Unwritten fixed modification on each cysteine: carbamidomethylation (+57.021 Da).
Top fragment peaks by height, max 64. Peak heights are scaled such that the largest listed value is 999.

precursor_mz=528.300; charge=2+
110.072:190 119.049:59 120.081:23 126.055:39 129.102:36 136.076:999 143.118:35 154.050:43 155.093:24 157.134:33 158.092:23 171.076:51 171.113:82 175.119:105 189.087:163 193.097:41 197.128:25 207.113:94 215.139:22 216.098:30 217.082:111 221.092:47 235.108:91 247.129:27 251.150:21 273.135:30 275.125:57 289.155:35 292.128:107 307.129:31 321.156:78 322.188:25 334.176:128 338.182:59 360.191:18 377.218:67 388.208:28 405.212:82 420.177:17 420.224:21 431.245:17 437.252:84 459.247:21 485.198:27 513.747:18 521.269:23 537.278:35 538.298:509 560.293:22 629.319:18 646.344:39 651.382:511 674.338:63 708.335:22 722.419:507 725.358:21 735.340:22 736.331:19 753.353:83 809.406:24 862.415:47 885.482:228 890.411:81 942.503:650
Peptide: IGYAITVYR (0.99)
Molecular formula: C50H78N12O13
Calculated mass: 1054.5811 Da
Explained intensity: 73%
Peak labels:
  136.076 Y immonium
  143.118 a2
  158.092 y1-NH3
  171.113 b2
  175.119 y1
  193.097 int. GY-CO
  197.128 int. IT-H2O
  207.113 int. YA-CO
  215.139 int. IT
  221.092 int. GY
  235.108 int. YA
  292.128 int. GYA
  321.156 y2-NH3
  334.176 b3
  338.182 y2
  377.218 a4
  405.212 b4
  420.224 y3-NH3
  437.252 y3
  521.269 y4-NH3
  538.298 y4
  651.382 y5
  722.419 y6
  885.482 y7
  942.503 y8

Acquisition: Taxonomy: Homo sapiens. Fragmentation was done with HCD.